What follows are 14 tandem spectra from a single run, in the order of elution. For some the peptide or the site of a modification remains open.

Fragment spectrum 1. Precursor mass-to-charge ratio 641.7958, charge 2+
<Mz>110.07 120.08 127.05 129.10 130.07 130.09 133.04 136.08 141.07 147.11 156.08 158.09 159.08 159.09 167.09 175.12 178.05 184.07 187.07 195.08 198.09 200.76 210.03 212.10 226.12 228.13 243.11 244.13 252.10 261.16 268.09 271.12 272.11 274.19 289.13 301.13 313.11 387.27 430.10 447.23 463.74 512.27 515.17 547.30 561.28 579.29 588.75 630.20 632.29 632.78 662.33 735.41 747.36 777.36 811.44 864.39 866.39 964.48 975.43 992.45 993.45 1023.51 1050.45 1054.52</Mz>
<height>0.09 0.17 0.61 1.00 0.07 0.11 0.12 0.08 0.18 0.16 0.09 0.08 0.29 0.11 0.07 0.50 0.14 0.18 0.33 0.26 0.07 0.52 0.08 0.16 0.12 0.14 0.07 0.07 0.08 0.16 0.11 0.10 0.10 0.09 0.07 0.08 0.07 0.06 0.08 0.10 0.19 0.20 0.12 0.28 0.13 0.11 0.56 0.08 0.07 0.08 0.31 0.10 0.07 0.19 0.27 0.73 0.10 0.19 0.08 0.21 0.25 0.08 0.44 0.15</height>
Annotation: {"y1-H2O+": 129.10, "y1-NH3+": 130.09, "a1+": 133.04, "y1+": 147.11, "immonium W": 159.09, "y2-NH3+": 244.13, "y2+": 261.16, "b2-H2O+": 271.12, "b2-NH3+": 272.11, "b2+": 289.13, "y3+": 447.23, "y4+": 561.28, "parent-NH3++": 632.29, "y8-NH3+": 975.43, "y8+": 992.45, "y8+ isotope": 993.45}
Leading candidate: C[Carbamidomethyl]KGC[Carbamidomethyl]TINWNK as its M+2 isotope
Probability: 0.60
Next best: C[Carbamidomethyl]KGC[Carbamidomethyl]TIN[Deamidated]WNK as its M+1 isotope (confidence 0.15)
The 1 Da shift has two readings: isotope or deamidation.

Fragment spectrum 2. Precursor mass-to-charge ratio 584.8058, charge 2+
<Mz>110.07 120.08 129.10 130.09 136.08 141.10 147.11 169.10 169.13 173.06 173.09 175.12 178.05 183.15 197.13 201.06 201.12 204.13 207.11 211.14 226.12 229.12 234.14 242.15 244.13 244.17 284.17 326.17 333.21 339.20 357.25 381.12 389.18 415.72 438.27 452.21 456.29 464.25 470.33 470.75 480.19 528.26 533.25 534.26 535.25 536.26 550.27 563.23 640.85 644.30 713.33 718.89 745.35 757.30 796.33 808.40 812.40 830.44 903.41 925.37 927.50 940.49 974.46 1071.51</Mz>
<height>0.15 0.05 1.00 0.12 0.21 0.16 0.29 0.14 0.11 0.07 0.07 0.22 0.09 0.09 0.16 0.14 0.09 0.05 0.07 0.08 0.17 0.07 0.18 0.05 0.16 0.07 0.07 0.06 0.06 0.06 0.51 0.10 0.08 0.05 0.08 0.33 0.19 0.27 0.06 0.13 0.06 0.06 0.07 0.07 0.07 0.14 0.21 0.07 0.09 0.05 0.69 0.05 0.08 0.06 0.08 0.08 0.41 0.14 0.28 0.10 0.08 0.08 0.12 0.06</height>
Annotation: {"y1-H2O+": 129.10, "y1-NH3+": 130.09, "immonium Y": 136.08, "y1+": 147.11, "a2+": 201.12, "b2+": 229.12, "y2+": 234.14, "y3+": 333.21, "b3-H2O+": 339.20, "internal YGC[Carbamidomethyl]": 381.12, "b4-H2O+": 438.27, "b4+": 456.29, "y8++": 470.75, "internal VYGC[Carbamidomethyl]": 480.19, "y9++": 528.26, "y5+": 550.27, "y6+": 713.33, "y7+": 812.40, "y8+": 940.49}
Leading candidate: LDKVYGC[Carbamidomethyl]VSK
Probability: 0.75

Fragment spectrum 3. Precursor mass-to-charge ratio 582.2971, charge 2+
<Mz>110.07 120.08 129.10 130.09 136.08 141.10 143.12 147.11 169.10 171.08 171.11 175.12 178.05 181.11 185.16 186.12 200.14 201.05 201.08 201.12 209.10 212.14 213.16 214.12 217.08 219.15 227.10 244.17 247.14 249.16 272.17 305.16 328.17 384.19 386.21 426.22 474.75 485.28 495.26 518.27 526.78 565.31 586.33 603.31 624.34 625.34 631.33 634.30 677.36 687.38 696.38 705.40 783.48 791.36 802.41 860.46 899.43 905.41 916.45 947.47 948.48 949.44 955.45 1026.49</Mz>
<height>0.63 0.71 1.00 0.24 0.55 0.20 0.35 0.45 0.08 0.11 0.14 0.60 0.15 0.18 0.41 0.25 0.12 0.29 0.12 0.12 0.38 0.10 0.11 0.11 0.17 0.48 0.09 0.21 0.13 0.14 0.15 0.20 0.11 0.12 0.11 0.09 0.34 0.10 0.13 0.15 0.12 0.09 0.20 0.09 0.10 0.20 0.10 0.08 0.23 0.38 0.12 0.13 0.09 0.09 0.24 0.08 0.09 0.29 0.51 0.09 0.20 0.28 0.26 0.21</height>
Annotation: {"immonium F": 120.08, "y1+": 175.12, "a2+": 219.15, "b2+": 247.14, "y2+": 272.17, "y3+": 386.21, "y4+": 485.28, "y5+": 586.33, "y6+": 687.38, "y7+": 802.41, "y8-NH3+": 899.43, "y8+": 916.45}
Leading candidate: VFNDTTVNPR as its M+1 isotope
Probability: 0.99
Bond coverage: 8 of 9; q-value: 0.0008

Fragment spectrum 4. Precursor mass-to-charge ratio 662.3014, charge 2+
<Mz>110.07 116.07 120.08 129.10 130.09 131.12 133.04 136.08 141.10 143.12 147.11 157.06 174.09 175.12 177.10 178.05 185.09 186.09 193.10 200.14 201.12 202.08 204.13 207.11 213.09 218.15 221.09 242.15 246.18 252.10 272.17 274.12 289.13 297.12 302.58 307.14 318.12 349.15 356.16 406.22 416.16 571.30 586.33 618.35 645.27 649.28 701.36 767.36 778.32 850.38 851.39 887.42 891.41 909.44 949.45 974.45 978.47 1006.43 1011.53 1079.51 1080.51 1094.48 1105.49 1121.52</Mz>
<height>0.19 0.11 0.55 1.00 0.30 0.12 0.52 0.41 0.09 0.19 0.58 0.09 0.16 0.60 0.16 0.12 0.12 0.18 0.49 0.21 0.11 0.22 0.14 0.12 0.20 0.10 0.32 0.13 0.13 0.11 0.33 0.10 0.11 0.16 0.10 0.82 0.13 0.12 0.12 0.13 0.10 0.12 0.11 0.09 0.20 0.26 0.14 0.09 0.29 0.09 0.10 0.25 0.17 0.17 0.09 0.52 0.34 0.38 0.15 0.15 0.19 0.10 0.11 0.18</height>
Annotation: {"immonium F": 120.08, "a2+": 174.09, "y1+": 175.12, "b2+": 202.08, "y2+": 272.17, "b3+": 349.15, "y5+": 586.33, "y6+": 701.36, "y8+": 887.42, "y9+": 974.45, "y10+": 1121.52}
Leading candidate: NSFSGEDNSIPR as its M+1 isotope
Probability: 0.99
Bond coverage: 7 of 11; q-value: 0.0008

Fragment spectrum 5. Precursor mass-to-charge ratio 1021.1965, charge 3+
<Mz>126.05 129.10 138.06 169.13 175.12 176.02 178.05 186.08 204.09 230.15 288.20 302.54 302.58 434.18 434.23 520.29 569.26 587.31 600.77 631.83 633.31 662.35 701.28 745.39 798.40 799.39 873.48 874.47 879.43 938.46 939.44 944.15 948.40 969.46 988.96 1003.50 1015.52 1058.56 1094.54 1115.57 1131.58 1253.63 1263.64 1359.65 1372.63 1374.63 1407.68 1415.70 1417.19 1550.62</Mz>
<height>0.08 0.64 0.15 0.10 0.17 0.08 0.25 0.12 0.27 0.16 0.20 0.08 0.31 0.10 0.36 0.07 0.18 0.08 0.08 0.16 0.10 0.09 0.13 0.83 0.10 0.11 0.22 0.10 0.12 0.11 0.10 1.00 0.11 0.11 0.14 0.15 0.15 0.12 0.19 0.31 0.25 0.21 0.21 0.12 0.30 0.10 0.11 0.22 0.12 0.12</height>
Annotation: {"y1+": 175.12, "b2+": 230.15, "y4+": 434.23, "internal PVENE": 569.26, "y12++": 631.83, "y7+": 745.39, "b7+": 798.40, "y8+": 873.48, "y10+": 1058.56, "y11+": 1115.57, "y22++": 1131.58, "y27++": 1415.70}
Leading candidate: TKPVENEPEKVASSTSIFGNAKPVDTSAR as its M+2 isotope
Probability: 0.90
Bond coverage: 9 of 28; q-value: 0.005

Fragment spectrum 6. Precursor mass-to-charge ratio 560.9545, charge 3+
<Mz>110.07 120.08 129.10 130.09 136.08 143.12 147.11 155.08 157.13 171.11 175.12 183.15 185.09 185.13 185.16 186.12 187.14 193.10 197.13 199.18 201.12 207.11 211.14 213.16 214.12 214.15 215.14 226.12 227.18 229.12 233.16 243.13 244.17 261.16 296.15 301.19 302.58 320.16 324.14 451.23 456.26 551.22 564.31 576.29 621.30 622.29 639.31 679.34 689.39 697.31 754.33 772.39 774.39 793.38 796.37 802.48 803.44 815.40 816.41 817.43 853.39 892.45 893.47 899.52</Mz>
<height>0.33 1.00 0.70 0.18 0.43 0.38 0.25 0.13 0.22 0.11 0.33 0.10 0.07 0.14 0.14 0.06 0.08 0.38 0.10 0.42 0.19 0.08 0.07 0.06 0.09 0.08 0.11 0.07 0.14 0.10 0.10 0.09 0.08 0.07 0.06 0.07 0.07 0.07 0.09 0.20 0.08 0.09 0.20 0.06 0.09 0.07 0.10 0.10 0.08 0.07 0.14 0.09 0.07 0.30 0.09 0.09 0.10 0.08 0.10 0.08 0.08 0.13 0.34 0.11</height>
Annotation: {"immonium H": 110.07, "immonium F": 120.08, "y1-H2O+": 129.10, "y1-NH3+": 130.09, "y1+": 147.11, "y2+": 244.17, "a2+": 296.15, "b2+": 324.14, "b5+": 754.33, "b6+": 853.39}
Leading candidate: HWPFE[Carbamidomethyl]VLNDGGKPK
Probability: 0.15
Next best: HWPFEVLND[Carbamidomethyl]GGKPK (confidence 0.15)
Localization is not certain.

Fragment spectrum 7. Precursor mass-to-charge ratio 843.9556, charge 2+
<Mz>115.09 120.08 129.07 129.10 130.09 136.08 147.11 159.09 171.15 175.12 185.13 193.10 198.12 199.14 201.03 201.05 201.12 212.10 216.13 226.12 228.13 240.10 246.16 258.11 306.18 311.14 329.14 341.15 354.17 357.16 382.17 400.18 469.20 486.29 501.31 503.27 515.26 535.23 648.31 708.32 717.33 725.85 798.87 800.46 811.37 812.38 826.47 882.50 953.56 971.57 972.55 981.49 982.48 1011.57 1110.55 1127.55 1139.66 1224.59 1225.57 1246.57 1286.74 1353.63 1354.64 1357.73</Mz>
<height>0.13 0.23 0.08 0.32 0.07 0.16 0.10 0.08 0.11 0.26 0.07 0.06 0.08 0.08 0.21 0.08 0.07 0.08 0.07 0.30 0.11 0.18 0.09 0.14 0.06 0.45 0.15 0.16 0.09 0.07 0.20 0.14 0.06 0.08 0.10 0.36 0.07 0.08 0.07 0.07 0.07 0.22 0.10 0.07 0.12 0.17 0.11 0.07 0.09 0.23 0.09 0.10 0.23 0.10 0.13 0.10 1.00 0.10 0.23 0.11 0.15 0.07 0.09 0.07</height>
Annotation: {"immonium F": 120.08, "y1-H2O+": 129.10, "y1-NH3+": 130.09, "y1+": 147.11, "b2-H2O+": 240.10, "b2+": 258.11, "b3-H2O+": 311.14, "b3+": 329.14, "b4-H2O+": 382.17, "b4+": 400.18, "y8++": 486.29, "b8+": 812.38, "y8-H2O+": 953.56, "y8+": 971.57, "y10+": 1139.66, "y11+": 1286.74}
Leading candidate: EQAAFPAPFVRPEVK as its M+1 isotope
Probability: 0.99
Bond coverage: 7 of 14; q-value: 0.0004

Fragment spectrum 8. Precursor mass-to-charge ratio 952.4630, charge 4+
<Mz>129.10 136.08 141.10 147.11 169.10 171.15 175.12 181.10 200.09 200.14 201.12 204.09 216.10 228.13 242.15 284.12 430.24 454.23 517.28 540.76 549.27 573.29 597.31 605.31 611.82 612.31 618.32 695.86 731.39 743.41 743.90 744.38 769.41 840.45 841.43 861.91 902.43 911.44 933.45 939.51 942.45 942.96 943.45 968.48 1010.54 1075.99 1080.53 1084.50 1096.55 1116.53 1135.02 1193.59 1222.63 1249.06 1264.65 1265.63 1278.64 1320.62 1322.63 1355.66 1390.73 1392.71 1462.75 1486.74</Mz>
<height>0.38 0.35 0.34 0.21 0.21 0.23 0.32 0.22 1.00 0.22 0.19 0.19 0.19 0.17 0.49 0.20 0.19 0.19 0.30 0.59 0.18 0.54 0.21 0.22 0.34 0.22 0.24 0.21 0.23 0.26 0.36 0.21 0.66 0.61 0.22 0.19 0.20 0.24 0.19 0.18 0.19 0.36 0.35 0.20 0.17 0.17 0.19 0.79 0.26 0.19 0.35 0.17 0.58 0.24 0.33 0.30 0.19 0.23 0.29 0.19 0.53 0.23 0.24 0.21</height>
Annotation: {"y1+": 175.12, "b2+": 242.15, "b9+": 968.48, "y19-NH3++": 1075.99, "y19++": 1084.50, "b10+": 1096.55, "y10+": 1116.53, "y20++": 1135.02, "y22++": 1249.06, "y12+": 1320.62}
Leading candidate: LQIGDQQGQQLVDLTPQQNQHDGFGPSQQTQQSR as its M+2 isotope
Probability: 0.90
Bond coverage: 9 of 33; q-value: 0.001

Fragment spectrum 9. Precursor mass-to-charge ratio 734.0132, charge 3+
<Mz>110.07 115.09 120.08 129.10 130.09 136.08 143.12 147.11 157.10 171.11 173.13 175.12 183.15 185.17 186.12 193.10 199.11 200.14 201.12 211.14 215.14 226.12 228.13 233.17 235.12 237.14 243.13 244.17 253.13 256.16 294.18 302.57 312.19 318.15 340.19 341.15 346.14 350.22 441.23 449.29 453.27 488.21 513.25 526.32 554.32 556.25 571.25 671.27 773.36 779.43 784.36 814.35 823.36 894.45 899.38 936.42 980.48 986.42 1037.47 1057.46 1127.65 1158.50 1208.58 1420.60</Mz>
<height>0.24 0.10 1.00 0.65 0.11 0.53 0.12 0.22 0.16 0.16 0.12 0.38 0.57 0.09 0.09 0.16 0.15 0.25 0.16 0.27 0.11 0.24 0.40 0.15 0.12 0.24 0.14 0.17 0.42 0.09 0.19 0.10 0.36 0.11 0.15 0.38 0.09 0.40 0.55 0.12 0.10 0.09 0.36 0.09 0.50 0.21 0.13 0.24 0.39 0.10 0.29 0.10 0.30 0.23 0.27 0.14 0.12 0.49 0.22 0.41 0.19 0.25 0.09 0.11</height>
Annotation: {"immonium H": 110.07, "immonium F": 120.08, "a2+": 171.11, "y1+": 175.12, "internal PI-CO": 183.15, "b2+": 199.11, "internal PI": 211.14, "internal IE-CO": 215.14, "internal PQ": 226.12, "internal IE": 243.13, "b3-H2O+": 294.18, "b3+": 312.19, "internal PIE": 340.19, "internal PQD": 341.15, "b4+": 441.23, "internal PIEI": 453.27, "internal PQDF": 488.21, "a5+": 526.32, "b5+": 554.32, "y4+": 556.25, "y5+": 671.27, "b7+": 779.43, "y6+": 784.36, "y14-H2O++": 814.35, "y14++": 823.36, "b8+": 894.45, "y7+": 899.38, "y8+": 986.42, "y9+": 1057.46, "y10+": 1158.50, "y12+": 1420.60}
Leading candidate: TPIEIPQDFTASDLDDEHR as its M+1 isotope
Probability: 0.99
Bond coverage: 14 of 18; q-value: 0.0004

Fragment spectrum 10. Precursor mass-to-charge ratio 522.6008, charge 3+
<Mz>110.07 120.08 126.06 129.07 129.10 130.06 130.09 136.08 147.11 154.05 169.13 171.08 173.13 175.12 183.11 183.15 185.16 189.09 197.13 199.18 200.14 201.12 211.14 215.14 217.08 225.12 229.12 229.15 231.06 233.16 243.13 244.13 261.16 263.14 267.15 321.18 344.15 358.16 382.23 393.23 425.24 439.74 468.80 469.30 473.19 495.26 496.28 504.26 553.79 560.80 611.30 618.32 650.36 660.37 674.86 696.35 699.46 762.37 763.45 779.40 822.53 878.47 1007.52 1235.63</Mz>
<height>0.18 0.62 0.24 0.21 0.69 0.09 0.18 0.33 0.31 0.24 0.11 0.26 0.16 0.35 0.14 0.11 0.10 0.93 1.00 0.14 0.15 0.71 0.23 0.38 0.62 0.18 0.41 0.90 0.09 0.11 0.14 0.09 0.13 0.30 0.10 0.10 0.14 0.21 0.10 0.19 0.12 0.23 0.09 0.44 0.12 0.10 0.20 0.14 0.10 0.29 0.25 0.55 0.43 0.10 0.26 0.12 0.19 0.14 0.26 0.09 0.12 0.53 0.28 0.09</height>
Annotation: {"immonium F": 120.08, "y1+": 175.12, "a2+": 189.09, "b2+": 217.08, "internal EID": 358.16, "y6++": 382.23, "y3+": 393.23, "y7++": 439.74, "internal DLED": 473.19, "y8-H2O++": 495.26, "y8++": 504.26, "y9++": 560.80, "y10++": 618.32, "y5+": 650.36, "y11++": 674.86, "y6+": 763.45, "y7+": 878.47, "y8+": 1007.52, "y10+": 1235.63}
Leading candidate: SEIDLEDIKEAFR as its M+1 isotope
Probability: 0.99
Bond coverage: 9 of 12; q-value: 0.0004

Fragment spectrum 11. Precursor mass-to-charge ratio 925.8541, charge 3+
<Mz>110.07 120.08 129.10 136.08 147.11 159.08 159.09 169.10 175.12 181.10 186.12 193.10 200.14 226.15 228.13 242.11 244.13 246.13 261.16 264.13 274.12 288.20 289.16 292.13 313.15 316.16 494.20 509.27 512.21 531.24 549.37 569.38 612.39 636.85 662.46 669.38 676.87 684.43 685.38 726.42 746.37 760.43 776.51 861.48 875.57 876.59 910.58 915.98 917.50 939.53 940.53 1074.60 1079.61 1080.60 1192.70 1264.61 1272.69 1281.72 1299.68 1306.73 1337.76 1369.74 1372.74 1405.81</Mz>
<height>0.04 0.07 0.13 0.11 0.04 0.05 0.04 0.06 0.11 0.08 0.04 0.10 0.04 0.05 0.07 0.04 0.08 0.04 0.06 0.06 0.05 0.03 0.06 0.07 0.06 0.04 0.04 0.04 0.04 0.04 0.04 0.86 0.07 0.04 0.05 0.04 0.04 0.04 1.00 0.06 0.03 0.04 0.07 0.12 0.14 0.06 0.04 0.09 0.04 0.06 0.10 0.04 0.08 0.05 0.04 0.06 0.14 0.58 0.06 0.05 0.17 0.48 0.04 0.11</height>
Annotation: {"b2+": 159.08, "y1+": 175.12, "b3-H2O+": 242.11, "internal TAA": 244.13, "y2+": 288.20, "b4-H2O+": 313.15, "internal PPTNV": 509.27, "b6+": 531.24, "internal PKPIL": 549.37, "y12++": 636.85, "internal PKPILL": 662.46, "y13-NH3++": 676.87, "y13++": 685.38, "y7+": 760.43, "y8+": 861.48, "y10+": 1074.60, "b11+": 1079.61, "b12+": 1192.70, "y12+": 1272.69, "b13+": 1306.73, "y13+": 1369.74, "b14+": 1405.81}
Leading candidate: ASTAAEPKPILLNVPPTNVTTLNSGIR as its M+1 isotope
Probability: 0.90
Bond coverage: 12 of 26; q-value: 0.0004

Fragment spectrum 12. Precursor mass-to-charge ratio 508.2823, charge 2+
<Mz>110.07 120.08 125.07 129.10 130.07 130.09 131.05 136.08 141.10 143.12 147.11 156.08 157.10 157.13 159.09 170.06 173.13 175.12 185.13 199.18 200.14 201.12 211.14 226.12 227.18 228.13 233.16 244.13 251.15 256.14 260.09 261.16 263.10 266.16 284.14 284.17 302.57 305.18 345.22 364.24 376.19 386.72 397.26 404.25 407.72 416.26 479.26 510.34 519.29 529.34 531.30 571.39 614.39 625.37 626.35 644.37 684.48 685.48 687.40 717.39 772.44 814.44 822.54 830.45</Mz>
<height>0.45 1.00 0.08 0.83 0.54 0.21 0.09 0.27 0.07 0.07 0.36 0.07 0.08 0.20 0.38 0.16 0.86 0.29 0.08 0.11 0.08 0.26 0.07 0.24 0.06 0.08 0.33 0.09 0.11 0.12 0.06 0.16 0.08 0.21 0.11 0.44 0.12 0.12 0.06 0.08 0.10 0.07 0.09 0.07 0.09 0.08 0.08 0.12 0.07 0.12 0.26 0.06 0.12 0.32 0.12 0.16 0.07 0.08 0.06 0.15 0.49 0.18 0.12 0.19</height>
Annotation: {"immonium H": 110.07, "immonium F": 120.08, "y1-H2O+": 129.10, "y1-NH3+": 130.09, "b1+": 131.05, "y1+": 147.11, "b2-H2O+": 226.12, "b2+": 244.13, "y2-H2O+": 266.16, "y2+": 284.17, "internal LIH": 364.24, "internal LFD": 376.19, "y6++": 386.72, "y3+": 397.26, "internal DLIH": 479.26, "y4+": 510.34, "y5+": 625.37, "y6+": 772.44}
Leading candidate: [Carbamyl]-SLFDLIHK
Probability: 0.90
Bond coverage: 7 of 7; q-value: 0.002

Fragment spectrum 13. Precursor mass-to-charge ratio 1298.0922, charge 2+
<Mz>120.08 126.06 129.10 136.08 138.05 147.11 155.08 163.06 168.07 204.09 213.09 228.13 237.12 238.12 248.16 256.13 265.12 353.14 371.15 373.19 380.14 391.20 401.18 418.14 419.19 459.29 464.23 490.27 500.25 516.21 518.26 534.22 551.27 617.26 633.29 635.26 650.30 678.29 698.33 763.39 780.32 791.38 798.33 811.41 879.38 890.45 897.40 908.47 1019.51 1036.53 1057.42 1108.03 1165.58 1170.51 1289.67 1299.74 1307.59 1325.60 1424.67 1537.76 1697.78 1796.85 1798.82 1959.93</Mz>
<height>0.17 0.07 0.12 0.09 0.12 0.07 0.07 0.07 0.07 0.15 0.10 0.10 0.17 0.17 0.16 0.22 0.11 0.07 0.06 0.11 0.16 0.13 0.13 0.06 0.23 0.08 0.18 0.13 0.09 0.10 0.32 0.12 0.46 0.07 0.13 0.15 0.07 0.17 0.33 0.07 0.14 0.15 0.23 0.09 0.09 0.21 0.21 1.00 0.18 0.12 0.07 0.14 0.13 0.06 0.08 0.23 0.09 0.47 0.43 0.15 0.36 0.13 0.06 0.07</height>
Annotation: {"immonium F": 120.08, "y1-H2O+": 129.10, "immonium Y": 136.08, "y1+": 147.11, "internal PG": 155.08, "internal DP": 213.09, "a2+": 237.12, "internal PGT-H2O": 238.12, "y2+": 248.16, "internal PGT": 256.13, "b2+": 265.12, "internal DPGT": 371.15, "internal VC[Carbamidomethyl]I": 373.19, "b3+": 380.14, "internal C[Carbamidomethyl]EQ": 418.14, "internal PGTY": 419.19, "y4+": 464.23, "b5-H2O+": 516.21, "internal PGTYV": 518.26, "b5+": 534.22, "y5+": 551.27, "b6-H2O+": 617.26, "b6+": 635.26, "internal PGTYVC[Carbamidomethyl]": 678.29, "y6+": 698.33, "b7-H2O+": 780.32, "b7+": 798.33, "b8-H2O+": 879.38, "b8+": 897.40, "y8+": 908.47, "y9-NH3+": 1019.51, "y9+": 1036.53, "b9+": 1057.42, "y19++": 1108.03, "y10+": 1165.58, "b10+": 1170.51, "y11-H2O+": 1307.59, "y11+": 1325.60, "y12+": 1424.67, "y13+": 1537.76, "y14+": 1697.78, "y15+": 1796.85, "y16+": 1959.93}
Leading candidate: TYDPGTYVC[Carbamidomethyl]IVC[Carbamidomethyl]EQPLFSSETK as its M+1 isotope
Probability: 0.99
Bond coverage: 17 of 21; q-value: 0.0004

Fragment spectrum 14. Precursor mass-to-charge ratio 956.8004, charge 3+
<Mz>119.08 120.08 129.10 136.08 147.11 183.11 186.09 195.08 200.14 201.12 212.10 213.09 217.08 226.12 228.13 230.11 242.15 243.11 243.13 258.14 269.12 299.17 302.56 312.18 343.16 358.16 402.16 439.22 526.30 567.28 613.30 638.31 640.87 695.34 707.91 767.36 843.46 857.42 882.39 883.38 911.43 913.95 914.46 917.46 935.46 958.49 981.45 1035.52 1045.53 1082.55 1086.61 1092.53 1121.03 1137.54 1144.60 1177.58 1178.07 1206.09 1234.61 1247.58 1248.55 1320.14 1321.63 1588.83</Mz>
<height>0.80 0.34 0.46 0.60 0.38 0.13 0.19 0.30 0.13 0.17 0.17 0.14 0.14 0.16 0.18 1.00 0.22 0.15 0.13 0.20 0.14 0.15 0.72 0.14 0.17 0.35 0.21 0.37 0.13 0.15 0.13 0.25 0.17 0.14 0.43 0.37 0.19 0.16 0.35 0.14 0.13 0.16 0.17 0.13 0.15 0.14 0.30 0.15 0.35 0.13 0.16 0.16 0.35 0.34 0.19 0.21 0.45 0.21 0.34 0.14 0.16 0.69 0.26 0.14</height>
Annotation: {"y1-H2O+": 129.10, "immonium Y": 136.08, "y1+": 147.11, "internal QG": 186.09, "b2-H2O+": 212.10, "b2-NH3+": 213.09, "b2+": 230.11, "y2-H2O+": 258.14, "b3-H2O+": 269.12, "b4+": 402.16, "y3+": 439.22, "y4+": 567.28, "y5+": 638.31, "y6+": 767.36, "y7+": 882.39, "y15++": 913.95, "b16-H2O++": 935.46, "y8+": 981.45, "y18++": 1121.03, "y10+": 1137.54, "y19++": 1177.58, "y19++ isotope": 1178.07, "y11-H2O+": 1247.58, "y22++": 1320.14}
Leading candidate: TQGDILDE[Carbamidomethyl]ILREYQGVVDEAQYEK
Probability: 0.40
Next best: TQGDILD[Carbamidomethyl]EILREYQGVVDEAQYEK (confidence 0.35)
Localization is not certain.

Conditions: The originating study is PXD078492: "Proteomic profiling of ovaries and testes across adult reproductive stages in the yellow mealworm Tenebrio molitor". Source species: Tenebrio molitor. The study profiles the proteomes of adult yellow mealworm gonads to follow reproductive ageing. Ovaries and testes were taken from one eclosion cohort at 1, 20 and 50 days after eclosion: newly emerged adults, peak oviposition and post-peak. The sample: material: ovary; time: 1 days post-eclosion. Digestion was done with trypsin. Instrument: Q Exactive HF; fragmentation: HCD.